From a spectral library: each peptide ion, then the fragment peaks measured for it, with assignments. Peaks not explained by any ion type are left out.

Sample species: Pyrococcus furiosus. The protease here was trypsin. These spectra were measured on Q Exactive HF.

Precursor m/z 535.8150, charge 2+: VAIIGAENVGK
```text
129.102:9 (y1-H2O)
143.118:60 (a2)
171.113:100 (b2)
204.134:9 (y2)
284.196:38 (b3)
303.202:8 (y3)
372.148:13 (int. GAEN)
617.318:9 (y6)
674.345:89 (y7)
787.422:46 (y8)
```
Est. probability: 99%

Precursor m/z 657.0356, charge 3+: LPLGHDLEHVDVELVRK
```text
110.072:100 (Imm-H)
183.150:88 (a2)
211.144:70 (b2)
310.115:19 (int. GHD)
506.760:17 (b9 2+)
515.368:37 (y4)
520.254:13 (int. PLGHD)
613.809:11 (b11 2+)
619.341:48 (y16 3+)
644.403:15 (y5)
743.475:21 (y6)
823.437:55 (y14 2+)
858.502:88 (y7)
879.980:44 (y15 2+)
957.562:38 (y8)
1094.641:23 (y9)
```
Est. probability: 99%

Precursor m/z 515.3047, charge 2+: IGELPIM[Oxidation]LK
```text
129.102:45 (y1-H2O)
143.118:13 (a2)
147.113:13 (y1)
171.111:97 (b2)
260.196:5 (y2)
272.160:19 (a3)
282.145:5 (b3-H2O)
300.155:100 (b3)
309.188:19 (y5 2+)
343.234:25 (y3-CH4SO)
358.179:56 (int. PIM[Oxidation])
407.229:36 (y3)
471.263:18 (int. LPIM[Oxidation])
520.319:7 (y4)
553.368:91 (y5-CH4SO)
617.368:97 (y5)
666.454:19 (y6-CH4SO)
730.448:17 (y6)
795.494:8 (y7-CH4SO)
852.517:37 (y8-CH4SO)
859.483:4 (y7)
916.517:31 (y8)
```
Est. probability: 99%